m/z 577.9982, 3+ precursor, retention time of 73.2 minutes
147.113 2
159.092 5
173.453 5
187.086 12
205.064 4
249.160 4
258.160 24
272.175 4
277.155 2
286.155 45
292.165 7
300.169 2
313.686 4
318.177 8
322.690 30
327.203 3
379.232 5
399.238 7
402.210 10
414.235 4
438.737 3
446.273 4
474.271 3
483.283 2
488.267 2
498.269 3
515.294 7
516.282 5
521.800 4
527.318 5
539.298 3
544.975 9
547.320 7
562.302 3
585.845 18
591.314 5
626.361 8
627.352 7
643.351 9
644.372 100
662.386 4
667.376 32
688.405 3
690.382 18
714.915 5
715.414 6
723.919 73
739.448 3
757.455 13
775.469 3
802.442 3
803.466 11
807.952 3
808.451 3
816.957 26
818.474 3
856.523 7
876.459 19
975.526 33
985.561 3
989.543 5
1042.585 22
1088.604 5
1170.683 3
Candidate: VWIYKGEVLPTKGNK
Posterior probability: 0.99
Mods: none
Theoretical neutral mass: 1730.9719 Da
Precursor mass error: +0.5 ppm
Cleavages seen: 13 of 14
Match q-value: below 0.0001
Neutral mass: 1730.973 Da
Residues whose order the peaks leave open: G13-N14
Ion assignments:
* 147.113 = y1
* 159.092 = imm(W)
* 249.160 = internal IY-CO
* 258.160 = a2
* 272.175 = internal WI-CO
* 277.155 = internal IY
* 286.155 = b2
* 292.165 = internal YK
* 300.169 = internal WI
* 313.686 = y6-H2O^2
* 318.177 = y3
* 322.690 = y6^2
* 327.203 = internal PTK
* 379.232 = y7^2
* 399.238 = b3
* 414.235 = internal KGEV
* 438.737 = b7^2
* 446.273 = y4
* 488.267 = b8^2
* 498.269 = internal PTKGN
* 521.800 = y10^2
* 544.975 = y14^3
* 547.320 = y5
* 562.302 = b4
* 585.845 = y11^2
* 626.361 = y6-H2O
* 644.372 = y6
* 667.376 = y12^2
* 714.915 = y13-H2O^2
* 715.414 = y13-H2O^2 M+1
* 723.919 = y13^2
* 739.448 = y7-H2O
* 757.455 = y7
* 807.952 = y14-H2O^2
* 808.451 = y14-NH3^2
* 816.957 = y14^2
* 856.523 = y8
* 876.459 = b7
* 975.526 = b8
* 985.561 = y9
* 1042.585 = y10
* 1088.604 = b9
* 1170.683 = y11

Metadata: Conditions of this sample: material: cell lysate; treatment: vehicle (DMSO); time: 4 h. The sample was digested using trypsin. Data acquired on Orbitrap Fusion.